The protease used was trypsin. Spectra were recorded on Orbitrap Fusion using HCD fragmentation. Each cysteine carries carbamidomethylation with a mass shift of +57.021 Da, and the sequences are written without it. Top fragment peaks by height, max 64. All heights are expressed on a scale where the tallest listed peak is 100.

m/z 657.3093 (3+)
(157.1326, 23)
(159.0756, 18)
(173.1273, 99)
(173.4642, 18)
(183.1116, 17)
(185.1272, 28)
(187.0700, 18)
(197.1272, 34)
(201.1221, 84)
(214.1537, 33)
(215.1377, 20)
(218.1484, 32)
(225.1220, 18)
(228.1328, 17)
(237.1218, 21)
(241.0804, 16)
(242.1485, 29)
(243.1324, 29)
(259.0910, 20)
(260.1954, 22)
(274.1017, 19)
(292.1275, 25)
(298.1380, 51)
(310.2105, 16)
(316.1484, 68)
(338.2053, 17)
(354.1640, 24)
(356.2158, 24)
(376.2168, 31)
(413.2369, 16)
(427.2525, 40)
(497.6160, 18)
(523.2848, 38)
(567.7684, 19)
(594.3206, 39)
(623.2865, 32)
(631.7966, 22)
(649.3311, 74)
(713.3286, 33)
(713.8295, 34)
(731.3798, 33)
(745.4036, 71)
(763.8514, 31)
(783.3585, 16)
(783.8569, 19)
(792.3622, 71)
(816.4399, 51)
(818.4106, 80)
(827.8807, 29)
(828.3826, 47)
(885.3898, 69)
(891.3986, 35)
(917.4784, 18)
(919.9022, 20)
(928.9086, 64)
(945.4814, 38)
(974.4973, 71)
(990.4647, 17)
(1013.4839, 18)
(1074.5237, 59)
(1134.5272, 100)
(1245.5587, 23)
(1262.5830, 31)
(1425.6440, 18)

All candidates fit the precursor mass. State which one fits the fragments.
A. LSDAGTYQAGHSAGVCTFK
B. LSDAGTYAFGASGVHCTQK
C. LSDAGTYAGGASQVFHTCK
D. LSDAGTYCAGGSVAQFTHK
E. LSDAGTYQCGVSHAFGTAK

E. Number of matched b and y ions: 13 for A, 12 for B, 13 for C, 14 for D and 21 for E.

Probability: 99%
Assignments:
m/z 159.08: GT internal
m/z 173.13: a2
m/z 183.11: b2-18
m/z 187.07: DA internal
m/z 201.12: b2
m/z 218.15: y2
m/z 274.10: SDA internal
m/z 292.13: YQ internal
m/z 298.14: b3-18
m/z 316.15: b3
m/z 376.22: y4
m/z 523.28: y5
m/z 567.77: y11^2+
m/z 594.32: y6
m/z 623.29: y12-17^2+
m/z 631.80: y12^2+
m/z 713.33: y13^2+
m/z 713.83: y13^2+ 13C
m/z 731.38: y7
m/z 763.85: y14^2+
m/z 783.36: y15-18^2+
m/z 783.86: y15-18^2+ 13C
m/z 792.36: y15^2+
m/z 818.41: y8
m/z 827.88: y16^2+
m/z 828.38: y16^2+ 13C
m/z 885.39: y17^2+
m/z 917.48: y9
m/z 919.90: y18-18^2+
m/z 928.91: y18^2+
m/z 974.50: y10
m/z 1134.53: y11
m/z 1245.56: y12-17
m/z 1262.58: y12
m/z 1425.64: y13